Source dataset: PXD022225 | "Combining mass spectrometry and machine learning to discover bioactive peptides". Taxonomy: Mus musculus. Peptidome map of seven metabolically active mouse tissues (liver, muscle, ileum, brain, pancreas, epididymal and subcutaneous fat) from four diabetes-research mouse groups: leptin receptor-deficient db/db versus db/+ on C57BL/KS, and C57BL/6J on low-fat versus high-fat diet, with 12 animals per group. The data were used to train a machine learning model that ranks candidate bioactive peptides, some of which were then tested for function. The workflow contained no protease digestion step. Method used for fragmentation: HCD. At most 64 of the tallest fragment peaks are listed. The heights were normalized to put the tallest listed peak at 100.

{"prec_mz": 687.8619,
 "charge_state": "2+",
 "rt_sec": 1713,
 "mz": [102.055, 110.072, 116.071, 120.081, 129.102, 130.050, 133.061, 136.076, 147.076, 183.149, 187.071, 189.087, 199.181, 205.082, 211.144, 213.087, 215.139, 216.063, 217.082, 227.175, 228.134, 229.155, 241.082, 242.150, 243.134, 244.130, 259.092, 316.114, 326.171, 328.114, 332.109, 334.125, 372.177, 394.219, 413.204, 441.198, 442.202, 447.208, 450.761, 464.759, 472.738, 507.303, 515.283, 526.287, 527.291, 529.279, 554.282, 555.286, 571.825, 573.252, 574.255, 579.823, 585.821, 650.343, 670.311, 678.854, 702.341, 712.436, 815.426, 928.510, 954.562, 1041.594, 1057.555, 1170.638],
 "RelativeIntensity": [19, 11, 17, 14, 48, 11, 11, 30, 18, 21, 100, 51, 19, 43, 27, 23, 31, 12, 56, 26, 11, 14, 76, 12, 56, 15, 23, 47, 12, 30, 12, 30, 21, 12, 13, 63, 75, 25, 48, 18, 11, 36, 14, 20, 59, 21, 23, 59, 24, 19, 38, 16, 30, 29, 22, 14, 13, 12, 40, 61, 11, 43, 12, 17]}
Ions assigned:
- y2 +EG, 205.08
- y3 +E, 334.13
- y4 +L, 447.21
- y10(2+), 579.82
- b2 +SE, 217.08
- b3 +D, 332.11
- b6 +KKN, 702.34
- b7 +I, 815.43
- b8 +I, 928.51
- b8(2+), 464.76
- b9 +L, 1041.59
- b10 +E, 1170.64
- b10(2+), 585.82
- b11(2+) +E, 650.34
- y2-H2O, 187.07
- y3-H2O, 316.11
- a2, 189.09
- p-H2O(2+), 678.85
- int LEE, 372.18
- imm(E), 102.06
Best candidate: SEDKKNIILEEG
How sure: 0.99
Modifications: none
Molecular formula: C58H99N15O23
Theoretical neutral mass: 1373.7038 Da
Precursor error: +3.9 ppm
Share of listed intensity explained: 37%
Bond coverage: 8 of 11
Organism: Mus musculus
Neutral mass: 1373.709 Da
Order not shown by the fragments: S1-E2, K4-N6